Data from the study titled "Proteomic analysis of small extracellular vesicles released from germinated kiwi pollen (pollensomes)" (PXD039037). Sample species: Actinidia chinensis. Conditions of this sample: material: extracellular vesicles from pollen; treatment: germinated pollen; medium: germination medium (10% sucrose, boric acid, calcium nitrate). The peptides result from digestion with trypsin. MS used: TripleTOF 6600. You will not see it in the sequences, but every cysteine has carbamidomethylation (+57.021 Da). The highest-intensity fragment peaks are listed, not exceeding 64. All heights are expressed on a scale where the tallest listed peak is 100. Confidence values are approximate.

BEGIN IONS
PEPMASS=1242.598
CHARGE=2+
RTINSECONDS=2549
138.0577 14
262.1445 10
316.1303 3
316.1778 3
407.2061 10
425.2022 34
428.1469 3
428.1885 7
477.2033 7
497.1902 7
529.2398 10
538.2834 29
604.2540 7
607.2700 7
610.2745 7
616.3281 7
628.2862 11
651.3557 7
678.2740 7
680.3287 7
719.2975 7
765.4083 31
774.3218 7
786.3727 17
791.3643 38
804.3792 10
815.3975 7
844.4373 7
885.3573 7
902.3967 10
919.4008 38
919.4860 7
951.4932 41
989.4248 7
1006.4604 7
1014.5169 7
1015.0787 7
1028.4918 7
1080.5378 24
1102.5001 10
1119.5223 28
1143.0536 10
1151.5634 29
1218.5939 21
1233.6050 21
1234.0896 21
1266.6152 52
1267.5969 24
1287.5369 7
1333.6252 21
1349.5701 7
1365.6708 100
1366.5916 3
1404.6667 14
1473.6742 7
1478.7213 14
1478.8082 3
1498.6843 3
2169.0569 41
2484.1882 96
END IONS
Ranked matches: {"LSDPSQYQSIVDAEWNIIYDK": "99%"}
Mods: none
Explained intensity: 74%
Bond coverage: 14 of 20
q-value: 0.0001
Measured neutral mass: 2483.181 Da
Residues the ladder does not order: L1-D3, P4-Q6, N16-I17, D20-K21
Peak labels: y2 = 262.14, y3 = 425.20, y4 = 538.28, y6 = 765.41, y7 = 951.49, y8 = 1080.54, y9 = 1151.56, y10 = 1266.62, y11 = 1365.67, y18 = 2169.06, b6 = 628.29, b7 = 791.36, b8 = 919.40, b9 = 1006.46, b10 = 1119.52, b11 = 1218.59, b12 = 1333.63, b13 = 1404.67, b6-18 = 610.27, b7-17 = 774.32, b8-17 = 902.40, b9-17 = 989.42, b10-17 = 1102.50, precursor-18^2 = 1233.61, precursor-17^2 = 1234.09, precursor = 2484.19, int. EW = 316.13